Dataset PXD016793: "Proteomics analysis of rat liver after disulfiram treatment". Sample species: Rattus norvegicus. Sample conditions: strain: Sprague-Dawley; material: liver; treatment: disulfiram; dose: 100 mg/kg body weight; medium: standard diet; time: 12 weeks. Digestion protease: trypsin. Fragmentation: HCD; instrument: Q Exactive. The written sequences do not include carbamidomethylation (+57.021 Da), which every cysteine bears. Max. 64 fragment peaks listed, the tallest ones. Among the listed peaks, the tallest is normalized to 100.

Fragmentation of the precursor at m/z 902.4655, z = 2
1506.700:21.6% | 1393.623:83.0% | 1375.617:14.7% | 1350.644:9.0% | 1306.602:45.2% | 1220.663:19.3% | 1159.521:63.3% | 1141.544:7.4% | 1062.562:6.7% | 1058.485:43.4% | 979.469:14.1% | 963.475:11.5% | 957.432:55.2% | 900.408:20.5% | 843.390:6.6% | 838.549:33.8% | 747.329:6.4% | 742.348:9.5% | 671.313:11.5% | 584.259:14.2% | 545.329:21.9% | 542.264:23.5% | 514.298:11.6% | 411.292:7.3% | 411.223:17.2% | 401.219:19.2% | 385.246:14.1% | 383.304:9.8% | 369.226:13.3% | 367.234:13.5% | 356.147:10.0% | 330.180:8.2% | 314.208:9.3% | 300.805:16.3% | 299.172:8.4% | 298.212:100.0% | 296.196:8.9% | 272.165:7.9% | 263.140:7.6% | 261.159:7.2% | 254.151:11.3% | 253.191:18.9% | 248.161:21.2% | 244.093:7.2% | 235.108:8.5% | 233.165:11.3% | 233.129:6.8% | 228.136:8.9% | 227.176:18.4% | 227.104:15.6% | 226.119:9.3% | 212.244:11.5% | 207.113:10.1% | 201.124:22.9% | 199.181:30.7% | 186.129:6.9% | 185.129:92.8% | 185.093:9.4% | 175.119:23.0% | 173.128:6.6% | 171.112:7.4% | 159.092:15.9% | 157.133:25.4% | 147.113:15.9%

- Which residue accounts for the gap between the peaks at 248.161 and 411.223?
  The spacing of 163.062 matches tyrosine (Y), whose residue mass is 163.063.

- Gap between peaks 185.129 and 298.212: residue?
  The spacing comes out at 113.083. That corresponds to leucine or isoleucine (L/I), residue mass 113.084.

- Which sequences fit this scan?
  LALLSFTTGGTAEMYTK
Reliability: firm, 99%

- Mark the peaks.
  y1 = 147.113, a2 = 157.133, internal LS-CO = 173.128, b2 = 185.129, internal LL-CO = 199.181, internal LS = 201.124, internal SF-CO = 207.113, internal LL = 227.176, internal SF = 235.108, y2 = 248.161, internal LLS-H2O = 296.196, b3 = 298.212, internal LLS = 314.208, a4 = 383.304, internal ALLS = 385.246, y3 = 411.223, b4 = 411.292, y4 = 542.264, y5 = 671.313, y6 = 742.348, y7 = 843.390, y8 = 900.408, y9 = 957.432, y10 = 1058.485, b11 = 1062.562, y11 = 1159.521, y12 = 1306.602, y13-H2O = 1375.617, y13 = 1393.623, y14 = 1506.700